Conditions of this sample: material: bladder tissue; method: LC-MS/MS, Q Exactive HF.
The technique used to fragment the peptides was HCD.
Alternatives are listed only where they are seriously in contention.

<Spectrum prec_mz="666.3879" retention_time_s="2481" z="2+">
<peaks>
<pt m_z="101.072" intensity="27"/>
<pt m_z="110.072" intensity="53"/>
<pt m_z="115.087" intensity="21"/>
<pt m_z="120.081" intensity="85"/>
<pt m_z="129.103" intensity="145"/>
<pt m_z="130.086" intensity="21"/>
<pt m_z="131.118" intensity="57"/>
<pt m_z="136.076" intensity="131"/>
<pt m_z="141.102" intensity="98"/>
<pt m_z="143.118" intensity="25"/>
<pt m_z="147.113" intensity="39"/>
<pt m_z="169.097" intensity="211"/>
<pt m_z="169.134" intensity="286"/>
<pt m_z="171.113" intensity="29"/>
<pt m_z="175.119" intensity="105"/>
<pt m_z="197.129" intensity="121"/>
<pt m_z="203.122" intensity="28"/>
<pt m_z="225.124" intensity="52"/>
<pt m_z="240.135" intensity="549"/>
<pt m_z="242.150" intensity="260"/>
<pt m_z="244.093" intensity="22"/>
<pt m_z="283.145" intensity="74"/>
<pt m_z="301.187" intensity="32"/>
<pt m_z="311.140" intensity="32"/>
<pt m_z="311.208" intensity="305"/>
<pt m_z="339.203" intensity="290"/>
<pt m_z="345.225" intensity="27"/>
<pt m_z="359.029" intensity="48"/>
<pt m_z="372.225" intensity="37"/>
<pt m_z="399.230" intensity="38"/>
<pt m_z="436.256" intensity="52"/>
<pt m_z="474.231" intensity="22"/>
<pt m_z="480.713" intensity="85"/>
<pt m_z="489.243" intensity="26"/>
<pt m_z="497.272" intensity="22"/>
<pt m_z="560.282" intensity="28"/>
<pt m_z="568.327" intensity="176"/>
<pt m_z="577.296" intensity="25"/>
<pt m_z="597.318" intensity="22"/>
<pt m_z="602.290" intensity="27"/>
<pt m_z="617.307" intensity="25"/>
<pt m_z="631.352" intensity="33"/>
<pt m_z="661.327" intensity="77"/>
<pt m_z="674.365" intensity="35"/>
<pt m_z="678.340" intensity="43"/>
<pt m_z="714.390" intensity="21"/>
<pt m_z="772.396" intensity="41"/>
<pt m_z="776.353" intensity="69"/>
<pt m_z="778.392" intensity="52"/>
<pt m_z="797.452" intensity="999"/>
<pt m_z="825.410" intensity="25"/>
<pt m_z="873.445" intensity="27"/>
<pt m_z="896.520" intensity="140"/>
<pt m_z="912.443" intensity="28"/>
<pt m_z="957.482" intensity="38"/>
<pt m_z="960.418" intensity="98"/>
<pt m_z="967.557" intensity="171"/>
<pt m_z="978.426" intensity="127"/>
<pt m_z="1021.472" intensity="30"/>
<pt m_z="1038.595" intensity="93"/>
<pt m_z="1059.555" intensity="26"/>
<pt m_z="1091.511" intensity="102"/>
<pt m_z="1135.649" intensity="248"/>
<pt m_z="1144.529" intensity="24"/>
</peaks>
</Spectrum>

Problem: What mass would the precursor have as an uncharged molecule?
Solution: Mass (neutral) 1330.761 Da, computed as (m/z − 1.00728) × 2.

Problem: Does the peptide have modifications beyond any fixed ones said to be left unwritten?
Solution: None to report.

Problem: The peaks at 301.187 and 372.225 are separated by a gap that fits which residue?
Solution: gap=71.038; residue=alanine (A); residue mass=71.037

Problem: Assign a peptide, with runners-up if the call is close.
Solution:
1. PVPAAVPTQVAGPK: high

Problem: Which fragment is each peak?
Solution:
797.452,y8
240.135,int PAA
339.203,int VPAA
169.134,a2
242.150,int AAV
1135.649,y12
568.327,y12^2+
967.557,y10
129.103,y1-H2O
896.520,y9
197.129,b2
1038.595,y11
436.256,b5
147.113,y1
399.230,y8^2+
372.225,y4
301.187,y3
101.072,immonium Q
497.272,int PTQVA
130.086,y1-NH3

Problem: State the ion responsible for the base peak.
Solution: At m/z 797.452: y8, corresponding to the last 8 residues (PTQVAGPK), charge 1+.

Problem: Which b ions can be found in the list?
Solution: b2 and b5.

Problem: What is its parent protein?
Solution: Coiled-coil and C2 domain-containing protein 1A (CC2D1A, Q6P1N0), residues 811 to 824.